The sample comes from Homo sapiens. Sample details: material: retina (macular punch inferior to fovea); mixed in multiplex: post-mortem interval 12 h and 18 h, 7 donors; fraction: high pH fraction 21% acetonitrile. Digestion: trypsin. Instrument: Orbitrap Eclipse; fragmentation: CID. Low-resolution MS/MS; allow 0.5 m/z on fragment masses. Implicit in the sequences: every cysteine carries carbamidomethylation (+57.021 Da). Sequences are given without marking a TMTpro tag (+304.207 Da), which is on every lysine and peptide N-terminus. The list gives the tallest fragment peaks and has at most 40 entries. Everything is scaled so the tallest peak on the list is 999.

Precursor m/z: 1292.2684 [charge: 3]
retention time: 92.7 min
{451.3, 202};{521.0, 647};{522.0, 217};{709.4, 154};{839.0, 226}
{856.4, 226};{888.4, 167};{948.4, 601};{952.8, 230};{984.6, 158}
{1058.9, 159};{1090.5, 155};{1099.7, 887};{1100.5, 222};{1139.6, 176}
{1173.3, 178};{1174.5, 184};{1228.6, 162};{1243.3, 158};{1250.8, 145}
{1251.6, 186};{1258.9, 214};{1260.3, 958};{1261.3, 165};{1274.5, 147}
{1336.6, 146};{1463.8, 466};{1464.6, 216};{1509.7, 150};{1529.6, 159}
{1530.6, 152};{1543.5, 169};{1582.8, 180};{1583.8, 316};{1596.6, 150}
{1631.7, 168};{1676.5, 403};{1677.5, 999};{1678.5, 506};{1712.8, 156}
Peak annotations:
mz,ion
451.3,y1
709.4,y3
856.4,y4
984.6,y5
1529.6,y9
1676.5,y10
839.0,y10++
888.4,y11++
1139.6,y15++
1463.8,y20++
948.4,b6
1336.6,b9
1596.6,b11
1099.7,b16++
1509.7,b22++
1090.5,b16-H2O++
1228.6,b18-H2O++
1173.3,b8 or b17++
1530.6,y9 M+1
Call: ELDQGTPQYMENMEQVFEQCQQFEEK isolated at M+1, probable
Modified residues: only the fixed ones | Elemental formula: C154[13C]14H255N37[15N]4O57S3 | Calculated monoisotopic mass: 3872.7829 Da | Organism: Homo sapiens | Measured neutral mass: 3873.783 Da (M+1 peak)